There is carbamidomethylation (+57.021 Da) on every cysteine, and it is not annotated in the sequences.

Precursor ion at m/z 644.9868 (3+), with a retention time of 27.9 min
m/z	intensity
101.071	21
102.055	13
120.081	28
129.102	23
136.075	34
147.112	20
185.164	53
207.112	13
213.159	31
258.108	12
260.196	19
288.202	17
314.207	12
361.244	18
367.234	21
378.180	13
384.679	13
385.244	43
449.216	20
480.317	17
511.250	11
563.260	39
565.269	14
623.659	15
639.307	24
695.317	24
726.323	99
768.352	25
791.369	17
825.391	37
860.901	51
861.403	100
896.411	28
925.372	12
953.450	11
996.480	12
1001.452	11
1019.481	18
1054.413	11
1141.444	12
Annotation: y1 (147.112); y3 (378.180); y4 (449.216); y5 (563.260); y6 (726.323); y7 (825.391); y8 (953.450); y15(2+) (860.901); b2 (213.159); y1-H2O (129.102); a2 (185.164); prec-NH3(3+) (639.307); int QE (258.108); int PPNTT (511.250); immonium Q (101.071); immonium E (102.055); immonium Y (136.075); y15(2+) isotope (861.403)
Suggested sequence: VLPPNTTQEQVYNACAK - very high, 99%
Elemental formula: C83H133N23O28S
Monoisotopic mass: 1931.9411 Da
Share of listed intensity explained: 60%
Bonds covered: 8 of 16
From protein: Kinesin heavy chain isoform 5C (KIF5C, O60282)
Position in protein: 52-68
Measured neutral mass: 1931.939 Da

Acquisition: Organism of origin: Homo sapiens. Sample details: clinical group: histologically normal; time: fetal; material: brain; extract: SDS-PAGE gel protein fractionation; method: gel fractionation, LTQ Orbitrap Velos; fraction: 08. The protease here was trypsin. Spectra were acquired by HCD fragmentation.